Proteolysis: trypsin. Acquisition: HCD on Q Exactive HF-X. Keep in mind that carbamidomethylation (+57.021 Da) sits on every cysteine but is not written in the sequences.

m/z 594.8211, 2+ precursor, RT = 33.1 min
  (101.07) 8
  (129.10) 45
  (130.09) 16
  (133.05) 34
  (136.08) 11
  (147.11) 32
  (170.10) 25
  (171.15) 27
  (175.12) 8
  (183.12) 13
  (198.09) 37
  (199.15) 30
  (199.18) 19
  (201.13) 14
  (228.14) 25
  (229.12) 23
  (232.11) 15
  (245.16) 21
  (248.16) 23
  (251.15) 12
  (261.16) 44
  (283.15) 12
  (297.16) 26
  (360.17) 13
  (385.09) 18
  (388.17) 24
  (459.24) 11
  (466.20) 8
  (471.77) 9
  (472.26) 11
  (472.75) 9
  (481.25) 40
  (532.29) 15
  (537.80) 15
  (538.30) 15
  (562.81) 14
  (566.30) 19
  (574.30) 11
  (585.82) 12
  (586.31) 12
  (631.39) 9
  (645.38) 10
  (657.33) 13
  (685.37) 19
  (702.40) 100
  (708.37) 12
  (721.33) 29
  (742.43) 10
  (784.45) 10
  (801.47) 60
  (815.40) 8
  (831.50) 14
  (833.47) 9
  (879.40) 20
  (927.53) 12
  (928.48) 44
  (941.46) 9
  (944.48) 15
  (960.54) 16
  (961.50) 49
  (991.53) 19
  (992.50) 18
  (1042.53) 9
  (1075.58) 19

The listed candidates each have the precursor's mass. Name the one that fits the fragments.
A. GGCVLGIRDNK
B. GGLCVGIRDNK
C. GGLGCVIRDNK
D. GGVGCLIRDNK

Chosen: B (GGLCVGIRDNK). The b and y ions that match come to 10 for A, 14 for B, 12 for C and 9 for D.

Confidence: 0.99
Annotation: 147.11 y1 | 261.16 y2 | 532.29 y4 | 645.38 y5 | 702.40 y6 | 801.47 y7 | 961.50 y8 | 481.25 y8++ | 537.80 y9++ | 566.30 y10++ | 228.14 b3 | 388.17 b4 | 928.48 b9 | 1042.53 b10 | 129.10 y1-H2O | 130.09 y1-NH3 | 685.37 y6-NH3 | 784.45 y7-NH3 | 944.48 y8-NH3 | 472.75 y8-NH3++ | 360.17 a4 | 585.82 precursor-H2O++ | 586.31 precursor-NH3++ | 133.05 Imm-C(cam) | 538.30 y9++ iso1